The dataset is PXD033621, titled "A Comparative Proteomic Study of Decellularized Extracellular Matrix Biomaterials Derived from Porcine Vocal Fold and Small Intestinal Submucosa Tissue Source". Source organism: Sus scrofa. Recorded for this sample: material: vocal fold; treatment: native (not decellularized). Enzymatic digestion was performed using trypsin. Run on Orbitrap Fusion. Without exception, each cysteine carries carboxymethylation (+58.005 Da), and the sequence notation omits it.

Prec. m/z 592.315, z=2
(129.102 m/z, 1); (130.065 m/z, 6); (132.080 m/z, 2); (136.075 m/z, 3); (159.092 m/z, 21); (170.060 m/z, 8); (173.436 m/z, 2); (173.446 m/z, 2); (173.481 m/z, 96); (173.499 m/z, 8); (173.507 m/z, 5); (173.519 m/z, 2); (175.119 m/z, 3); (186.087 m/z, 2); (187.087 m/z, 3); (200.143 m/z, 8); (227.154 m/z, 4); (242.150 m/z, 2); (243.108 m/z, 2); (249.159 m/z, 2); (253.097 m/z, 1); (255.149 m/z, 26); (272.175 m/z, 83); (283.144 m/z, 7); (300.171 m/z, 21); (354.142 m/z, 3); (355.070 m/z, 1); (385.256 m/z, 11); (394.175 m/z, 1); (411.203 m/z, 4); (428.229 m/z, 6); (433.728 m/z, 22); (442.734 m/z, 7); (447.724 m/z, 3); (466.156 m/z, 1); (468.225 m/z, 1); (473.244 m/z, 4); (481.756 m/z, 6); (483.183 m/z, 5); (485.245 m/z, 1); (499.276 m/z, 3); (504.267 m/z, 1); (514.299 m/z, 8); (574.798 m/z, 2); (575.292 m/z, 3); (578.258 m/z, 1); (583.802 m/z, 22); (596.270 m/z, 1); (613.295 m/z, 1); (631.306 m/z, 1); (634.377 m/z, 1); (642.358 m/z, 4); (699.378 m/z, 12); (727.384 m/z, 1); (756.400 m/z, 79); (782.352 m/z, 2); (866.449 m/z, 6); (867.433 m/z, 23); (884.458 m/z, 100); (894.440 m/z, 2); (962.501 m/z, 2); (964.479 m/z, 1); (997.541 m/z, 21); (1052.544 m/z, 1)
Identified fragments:
mz,ion
175.119,y1+
272.175,y2+
385.256,y3+
514.299,y4+
642.358,y5+
699.378,y6+
756.400,y7+
884.458,y8+
442.734,y8++
997.541,y9+
499.276,y9++
300.171,b2+
428.229,b3+
866.449,y8-H2O+
867.433,y8-NH3+
433.728,y8-H2O++
411.203,b3-NH3+
468.225,b4-NH3+
782.352,b7-NH3+
894.440,b8-H2O+
583.802,prec-NH3++
186.087,internal QG
242.150,internal LQ
243.108,internal QGG
159.092,immonium W
Best match: WLQGGQELPR
P(correct): 99%
Lower-ranked matches: nothing close
Modifications: none; Explained intensity: 67%; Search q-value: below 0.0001; Stretches of unproven order: none